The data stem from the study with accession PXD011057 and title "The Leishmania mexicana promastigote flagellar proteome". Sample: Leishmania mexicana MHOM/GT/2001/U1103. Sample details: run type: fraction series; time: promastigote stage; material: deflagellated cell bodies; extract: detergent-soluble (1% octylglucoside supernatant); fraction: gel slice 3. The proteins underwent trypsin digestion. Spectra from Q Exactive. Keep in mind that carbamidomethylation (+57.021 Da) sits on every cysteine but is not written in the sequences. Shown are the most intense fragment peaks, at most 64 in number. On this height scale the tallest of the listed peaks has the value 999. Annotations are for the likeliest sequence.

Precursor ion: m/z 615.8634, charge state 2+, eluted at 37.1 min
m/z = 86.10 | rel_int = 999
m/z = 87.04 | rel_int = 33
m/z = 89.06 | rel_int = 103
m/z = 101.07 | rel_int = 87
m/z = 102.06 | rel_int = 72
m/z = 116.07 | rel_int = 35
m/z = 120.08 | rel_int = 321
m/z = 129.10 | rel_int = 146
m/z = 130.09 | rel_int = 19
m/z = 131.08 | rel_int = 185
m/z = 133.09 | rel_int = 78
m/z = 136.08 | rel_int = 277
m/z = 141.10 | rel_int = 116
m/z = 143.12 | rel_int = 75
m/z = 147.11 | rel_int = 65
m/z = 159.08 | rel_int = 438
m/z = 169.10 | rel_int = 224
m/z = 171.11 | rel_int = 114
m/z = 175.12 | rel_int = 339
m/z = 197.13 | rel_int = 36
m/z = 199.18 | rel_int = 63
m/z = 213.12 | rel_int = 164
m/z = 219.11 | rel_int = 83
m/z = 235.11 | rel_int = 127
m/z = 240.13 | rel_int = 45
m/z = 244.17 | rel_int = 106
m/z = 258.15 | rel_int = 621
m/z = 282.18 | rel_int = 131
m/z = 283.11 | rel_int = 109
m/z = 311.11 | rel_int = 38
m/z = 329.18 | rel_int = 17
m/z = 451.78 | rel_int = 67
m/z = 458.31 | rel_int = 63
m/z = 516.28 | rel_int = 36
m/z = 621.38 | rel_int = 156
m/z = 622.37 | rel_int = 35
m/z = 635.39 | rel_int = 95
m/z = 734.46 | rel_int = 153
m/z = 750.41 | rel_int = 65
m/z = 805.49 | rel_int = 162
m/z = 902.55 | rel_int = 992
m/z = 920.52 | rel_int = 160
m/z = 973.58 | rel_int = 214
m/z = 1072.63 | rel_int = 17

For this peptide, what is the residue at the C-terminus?
It is arginine (R).

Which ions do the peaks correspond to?
86.10 imm(L/I); 902.55 y8+; 258.15 b3+; 159.08 b2+; 175.12 y1+; 136.08 imm(Y); 169.10 internal-AP; 973.58 y9+; 131.08 a2+; 805.49 y7+; 621.38 y5+; 734.46 y6+; 282.18 internal-PAL; 235.11 internal-YA; 141.10 internal-AP-CO; 171.11 internal-AV; 143.12 internal-AV-CO; 451.78 y8++; 458.31 y4+; 240.13 b3-H2O+; 516.28 internal-PALYA; 329.18 b4+

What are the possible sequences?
{"SAVAPALYAVLR": 0.99}

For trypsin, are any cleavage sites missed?
It has none.